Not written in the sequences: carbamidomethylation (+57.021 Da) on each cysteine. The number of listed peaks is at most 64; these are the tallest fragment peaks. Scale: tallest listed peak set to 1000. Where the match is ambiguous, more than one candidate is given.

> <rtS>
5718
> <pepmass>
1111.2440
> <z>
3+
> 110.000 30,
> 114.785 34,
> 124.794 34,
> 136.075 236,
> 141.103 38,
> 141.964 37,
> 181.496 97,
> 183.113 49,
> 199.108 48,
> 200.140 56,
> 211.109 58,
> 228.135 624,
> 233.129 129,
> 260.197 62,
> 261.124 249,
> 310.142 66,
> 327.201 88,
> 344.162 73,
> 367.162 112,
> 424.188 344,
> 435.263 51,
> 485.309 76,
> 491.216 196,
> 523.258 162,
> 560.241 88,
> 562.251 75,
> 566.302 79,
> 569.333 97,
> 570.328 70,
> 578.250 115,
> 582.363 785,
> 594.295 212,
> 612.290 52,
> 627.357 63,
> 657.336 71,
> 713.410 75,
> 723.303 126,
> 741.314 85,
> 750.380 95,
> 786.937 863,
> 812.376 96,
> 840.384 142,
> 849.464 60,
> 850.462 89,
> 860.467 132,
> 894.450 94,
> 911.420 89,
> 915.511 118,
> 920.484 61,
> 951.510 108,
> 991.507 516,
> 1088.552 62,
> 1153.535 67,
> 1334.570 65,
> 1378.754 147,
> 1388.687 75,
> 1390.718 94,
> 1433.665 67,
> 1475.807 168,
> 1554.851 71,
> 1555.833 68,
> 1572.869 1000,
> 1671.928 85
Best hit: INVPYYVAPTYESYVPPGGTVITHMPPQIK
Match probability: 99%
Modifications: none | Precursor mass error: +3.1 ppm | Bonds covered: 15 of 29 | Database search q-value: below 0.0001 | From protein: Uncharacterized protein (TGME49_236950, A0A125YVX5) | Taxon: Toxoplasma gondii | Order not fixed by the main ion series: I1-N2, P4-Y6, P9-Y14, G18-I22, P27-Q28, I29-K30
Interpreted peaks: 136.075: immonium Y, 199.108: internal PT, 200.140: a_2, 211.109: b_2-NH3, 228.135: b_2, 233.129: internal PY-CO, 260.197: y_2, 261.124: internal PY, 327.201: b_3, 424.188: internal PYY, 485.309: y_4, 491.216: internal PTYE, 523.258: internal VPYY, 578.250: internal PTYES, 582.363: y_5, 594.295: internal PYYVA, 713.410: y_6, 741.314: internal PTYESY, 750.380: b_6, 786.937: y_15(2+), 849.464: b_7, 850.462: y_7, 920.484: b_8, 951.510: y_8, 1378.754: y_13, 1475.807: y_14, 1554.851: y_15-H2O, 1555.833: y_15-NH3, 1572.869: y_15, 1671.928: y_16

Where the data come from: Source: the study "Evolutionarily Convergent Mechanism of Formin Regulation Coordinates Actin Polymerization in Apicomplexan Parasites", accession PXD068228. The origin of the sample is Toxoplasma gondii ME49. The peptides come from proteins digested with trypsin. Measured on Orbitrap Eclipse.